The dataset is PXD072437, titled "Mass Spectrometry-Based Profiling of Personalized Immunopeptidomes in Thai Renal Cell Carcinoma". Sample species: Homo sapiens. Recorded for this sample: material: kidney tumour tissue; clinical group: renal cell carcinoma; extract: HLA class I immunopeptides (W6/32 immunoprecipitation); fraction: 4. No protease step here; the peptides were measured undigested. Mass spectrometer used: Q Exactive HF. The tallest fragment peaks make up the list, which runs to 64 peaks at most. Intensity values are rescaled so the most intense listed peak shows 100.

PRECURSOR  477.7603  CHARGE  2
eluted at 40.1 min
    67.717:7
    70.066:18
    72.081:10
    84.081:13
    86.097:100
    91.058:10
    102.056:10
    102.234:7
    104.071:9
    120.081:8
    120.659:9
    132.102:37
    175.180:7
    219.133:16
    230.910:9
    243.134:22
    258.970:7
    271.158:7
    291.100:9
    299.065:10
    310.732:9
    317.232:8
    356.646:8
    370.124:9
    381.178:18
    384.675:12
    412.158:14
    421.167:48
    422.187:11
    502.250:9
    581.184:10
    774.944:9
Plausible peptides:
1. IEIPPGESL: 65%
2. LEAPPEVSL: 20%
3. LEPAPLDSL: 10%
Fragment matches for the leading candidate: y1 (132.102); y2 (219.133); y5 (502.250); b2 (243.134); PPGE internal (381.178); immonium P (70.066); immonium L/I (86.097); immonium E (102.056)